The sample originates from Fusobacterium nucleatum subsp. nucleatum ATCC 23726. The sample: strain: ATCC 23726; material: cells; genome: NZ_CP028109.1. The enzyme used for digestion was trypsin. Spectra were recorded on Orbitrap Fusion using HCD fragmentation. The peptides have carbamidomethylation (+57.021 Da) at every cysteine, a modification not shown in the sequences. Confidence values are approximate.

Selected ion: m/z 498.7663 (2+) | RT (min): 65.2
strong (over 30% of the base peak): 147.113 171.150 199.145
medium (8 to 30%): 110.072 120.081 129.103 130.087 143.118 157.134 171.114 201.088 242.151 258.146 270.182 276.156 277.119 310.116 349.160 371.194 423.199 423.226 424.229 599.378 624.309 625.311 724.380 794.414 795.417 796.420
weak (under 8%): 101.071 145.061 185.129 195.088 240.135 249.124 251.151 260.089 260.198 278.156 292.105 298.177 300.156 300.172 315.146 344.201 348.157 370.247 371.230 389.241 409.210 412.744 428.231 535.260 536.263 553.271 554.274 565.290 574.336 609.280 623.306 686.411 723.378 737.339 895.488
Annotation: y1 147.113 | y2 260.198 | y4 574.336 | y6²⁺ 412.744 | b3 310.116 | b4 423.199 | b5 609.280 | b6 737.339 | y1-H2O 129.103 | y1-NH3 130.087 | y3-H2O 370.247 | y3-NH3 371.230 | b3-H2O 292.105 | a2 145.061 | LWQ internal 428.231 | HLWQ internal 565.290 | immonium Q 101.071 | immonium H 110.072
Match: DGHLWQIK
Est. probability: 99%
Alternatives: n/a
Modified residues: none | Elemental formula: C46H69N13O12 | Monoisotopic mass: 995.5189 Da | Share of listed intensity explained: 26% | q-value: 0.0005 | Taxon: Fusobacterium nucleatum | Order taken from the database: D1-G2